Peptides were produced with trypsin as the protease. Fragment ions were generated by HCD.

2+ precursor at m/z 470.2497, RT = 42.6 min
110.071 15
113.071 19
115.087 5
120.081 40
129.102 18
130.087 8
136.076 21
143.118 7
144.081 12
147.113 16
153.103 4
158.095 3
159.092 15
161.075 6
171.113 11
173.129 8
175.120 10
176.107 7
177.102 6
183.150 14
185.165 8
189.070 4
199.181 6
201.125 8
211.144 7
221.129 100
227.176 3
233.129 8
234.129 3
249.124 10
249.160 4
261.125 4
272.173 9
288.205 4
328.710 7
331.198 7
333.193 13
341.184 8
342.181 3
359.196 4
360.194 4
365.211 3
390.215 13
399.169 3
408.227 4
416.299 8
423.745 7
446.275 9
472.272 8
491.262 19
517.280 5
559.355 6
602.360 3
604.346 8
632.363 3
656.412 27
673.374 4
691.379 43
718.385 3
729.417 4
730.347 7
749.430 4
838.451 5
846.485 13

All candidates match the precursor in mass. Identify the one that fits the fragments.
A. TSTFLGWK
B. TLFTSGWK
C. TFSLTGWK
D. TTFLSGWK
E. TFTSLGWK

C
Series b and y, matched ions: 4 for A, 4 for B, 8 for C, 4 for D and 6 for E.

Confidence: 99%
Annotation: 120.081 = imm F, 129.102 = y1-H2O, 130.087 = y1-NH3, 147.113 = y1, 159.092 = imm W, 173.129 = int SL-CO, 201.125 = int SL, 221.129 = a2, 249.124 = b2, 333.193 = y2, 359.196 = int SLTG, 390.215 = y3, 491.262 = y4, 604.346 = y5, 673.374 = y6-H2O, 691.379 = y6, 838.451 = y7
Probable co-eluting peptide: GMIYPPFADIRK (3+, m/z 469.92): 189.070 = b2, 416.299 = y3, 602.360 = y5, 749.430 = y6, 846.485 = y7